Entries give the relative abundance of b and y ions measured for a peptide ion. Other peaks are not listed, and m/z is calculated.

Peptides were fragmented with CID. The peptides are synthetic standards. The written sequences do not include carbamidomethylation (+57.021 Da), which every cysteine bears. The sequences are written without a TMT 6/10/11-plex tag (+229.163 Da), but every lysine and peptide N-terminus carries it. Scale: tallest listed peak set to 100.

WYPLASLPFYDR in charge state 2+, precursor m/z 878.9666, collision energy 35
	416.250 : 37 b1
	579.313 : 44 b2
	600.278 : 1 y4
	671.346 : 2 y11(2+)
	676.366 : 1 b3
	697.330 : 17 y5
	789.450 : 10 b4
	810.414 : 9 y6
	860.487 : 30 b5
	897.446 : 10 y7
	947.519 : 10 b6
	968.484 : 9 y8
	1060.603 : 17 b7
	1081.568 : 4 y9
	1178.620 : 100 y10
	1304.724 : 3 b9
	1341.684 : 33 y11
	1582.814 : 14 b11

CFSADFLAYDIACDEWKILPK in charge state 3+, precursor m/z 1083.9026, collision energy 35
	376.276 : 23 y1
	390.201 : 7 b1
	473.328 : 100 y2
	528.881 : 7 y5(2+)
	537.269 : 6 b2
	586.413 : 26 y3
	621.921 : 18 y6(2+)
	624.301 : 6 b3
	686.442 : 46 y7(2+)
	695.338 : 8 b4
	699.497 : 16 y4
	743.955 : 4 y8(2+)
	810.365 : 67 b5
	823.971 : 8 y9(2+)
	859.489 : 13 y10(2+)
	916.031 : 61 y11(2+)
	957.434 : 27 b6
	973.545 : 15 y12(2+)
	1055.076 : 18 y13(2+)
	1056.755 : 16 y5
	1070.518 : 19 b7
	1090.595 : 3 y14(2+)
	1141.555 : 26 b8
	1147.137 : 13 y15(2+)
	1220.671 : 34 y16(2+)
	1242.834 : 6 y6
	1276.106 : 74 b17(2+)
	1278.185 : 5 y17(2+)
	1304.618 : 12 b9
	1313.703 : 9 y18(2+)
	1332.648 : 59 b18(2+)
	1357.219 : 8 y19(2+)
	1371.876 : 7 y7
	1389.190 : 83 b19(2+)
	1419.645 : 42 b10
	1430.753 : 14 y20(2+)
	1437.716 : 6 b20(2+)
	1486.903 : 2 y8
	1532.729 : 9 b11
	1603.766 : 6 b12
	1646.934 : 6 y9
	1717.971 : 6 y10
	1831.055 : 1 y11
	1878.824 : 14 b14
	1946.082 : 1 y12

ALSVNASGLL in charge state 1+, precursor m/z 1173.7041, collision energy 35
	414.291 : 6 b2
	501.323 : 7 b3
	600.392 : 10 b4
	714.435 : 23 b5
	785.472 : 30 b6
	872.504 : 27 b7
	873.504 : 2 y9
	929.525 : 40 b8
	1042.609 : 100 b9